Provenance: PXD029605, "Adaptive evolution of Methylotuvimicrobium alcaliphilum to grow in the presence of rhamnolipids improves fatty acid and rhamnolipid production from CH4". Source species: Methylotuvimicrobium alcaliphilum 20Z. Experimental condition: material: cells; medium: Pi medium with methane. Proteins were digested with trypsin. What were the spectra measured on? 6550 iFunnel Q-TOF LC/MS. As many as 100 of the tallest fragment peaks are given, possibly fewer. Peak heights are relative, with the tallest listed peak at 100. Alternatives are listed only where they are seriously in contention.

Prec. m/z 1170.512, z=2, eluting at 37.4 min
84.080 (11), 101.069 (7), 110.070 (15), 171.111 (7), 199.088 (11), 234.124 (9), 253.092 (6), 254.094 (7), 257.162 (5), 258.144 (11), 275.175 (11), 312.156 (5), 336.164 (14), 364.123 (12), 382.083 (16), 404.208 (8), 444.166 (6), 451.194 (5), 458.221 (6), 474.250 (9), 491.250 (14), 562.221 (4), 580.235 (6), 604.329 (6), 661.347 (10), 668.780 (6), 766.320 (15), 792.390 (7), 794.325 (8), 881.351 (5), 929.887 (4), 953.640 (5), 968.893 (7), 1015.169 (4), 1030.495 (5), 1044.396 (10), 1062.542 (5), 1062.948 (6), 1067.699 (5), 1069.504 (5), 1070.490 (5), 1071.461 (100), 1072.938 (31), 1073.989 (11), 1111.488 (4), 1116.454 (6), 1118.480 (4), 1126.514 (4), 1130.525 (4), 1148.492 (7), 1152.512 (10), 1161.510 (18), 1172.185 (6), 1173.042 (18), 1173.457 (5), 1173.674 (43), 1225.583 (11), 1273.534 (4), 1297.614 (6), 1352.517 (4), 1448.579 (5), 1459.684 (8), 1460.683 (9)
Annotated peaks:
| m/z | ion |
|---|---|
| 1071.46 | y18(2+) |
| 1161.51 | prec-H2O(2+) |
| 766.32 | b6 |
| 110.07 | imm H |
| 336.16 | b3 |
| 491.25 | y4 |
| 258.14 | y2-NH3 |
| 84.08 | imm K-NH3 |
| 275.18 | y2 |
| 1225.58 | y11 |
| 661.35 | y6 |
| 1044.40 | b8 |
| 1460.68 | y13 iso1 |
| 404.21 | y3 |
| 1459.68 | y13 |
| 171.11 | a2 |
| 968.89 | b17(2+) |
| 101.07 | imm Q |
| 792.39 | y7 |
| 580.24 | b5 |
| 1062.95 | y18-NH3(2+) |
| 458.22 | LSEQ internal |
| 604.33 | y5 |
| 253.09 | HD internal |
| 881.35 | b7 |
| 257.16 | y2-H2O |
| 1069.50 | y9 |
| 451.19 | b4 |
| 562.22 | b5-H2O |
| 1111.49 | y19-NH3(2+) |
Putative peptide: TPHDEWDYAGVNYMGLSEQK (prob. 99%)
PTMs: none | Matched intensity: 54% | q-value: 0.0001 | Protein's organism: Methylotuvimicrobium alcaliphilum | Residues whose order the peaks leave open: T1-P2, G10-V11, N12-Y13, Q19-K20